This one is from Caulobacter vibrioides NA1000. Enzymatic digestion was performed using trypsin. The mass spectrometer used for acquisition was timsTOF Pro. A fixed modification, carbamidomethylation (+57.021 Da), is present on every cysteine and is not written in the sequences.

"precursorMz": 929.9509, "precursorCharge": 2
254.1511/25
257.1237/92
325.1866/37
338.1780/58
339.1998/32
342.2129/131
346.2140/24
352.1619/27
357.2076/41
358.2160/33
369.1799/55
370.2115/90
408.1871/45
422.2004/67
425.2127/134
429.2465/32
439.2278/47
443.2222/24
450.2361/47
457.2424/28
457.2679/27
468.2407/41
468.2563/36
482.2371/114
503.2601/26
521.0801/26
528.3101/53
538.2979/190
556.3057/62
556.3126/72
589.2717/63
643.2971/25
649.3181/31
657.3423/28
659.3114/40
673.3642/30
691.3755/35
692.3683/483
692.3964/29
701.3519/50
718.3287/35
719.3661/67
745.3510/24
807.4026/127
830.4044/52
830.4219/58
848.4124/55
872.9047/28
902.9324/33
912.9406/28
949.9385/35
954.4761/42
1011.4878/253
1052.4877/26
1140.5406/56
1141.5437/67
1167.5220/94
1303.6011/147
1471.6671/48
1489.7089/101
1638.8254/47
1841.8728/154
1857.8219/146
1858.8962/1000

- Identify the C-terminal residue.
  The residue is arginine (R).

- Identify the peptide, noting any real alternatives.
  AQGISVYEGFDPLGSYR (prob. 99%)

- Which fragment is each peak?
  338.1780 y2; 425.2127 y3; 482.2371 y4; 692.3683 y6; 807.4026 y7; 954.4761 y8; 1011.4878 y9; 1140.5406 y10; 1303.6011 y11; 1489.7089 y13; 745.3510 y13(2+); 830.4044 y15(2+); 257.1237 b3; 370.2115 b4; 457.2424 b5; 556.3057 b6; 719.3661 b7; 848.4124 b8; 1052.4877 b10; 1167.5220 b11; 408.1871 y3-NH3; 643.2971 y11-H2O(2+); 1471.6671 y13-H2O; 439.2278 b5-H2O; 538.2979 b6-H2O; 701.3519 b7-H2O; 342.2129 a4; 429.2465 a5; 528.3101 a6; 691.3755 a7; 1858.8962 prec; 1141.5437 y10 isotope

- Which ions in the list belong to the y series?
  y2, y3, y4, y6, y7, y8, y9, y10, y11, y13 and y15.

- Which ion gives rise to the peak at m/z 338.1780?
  Identity of m/z 338.1780: y2 - the last 2 residues (YR), charge 1+.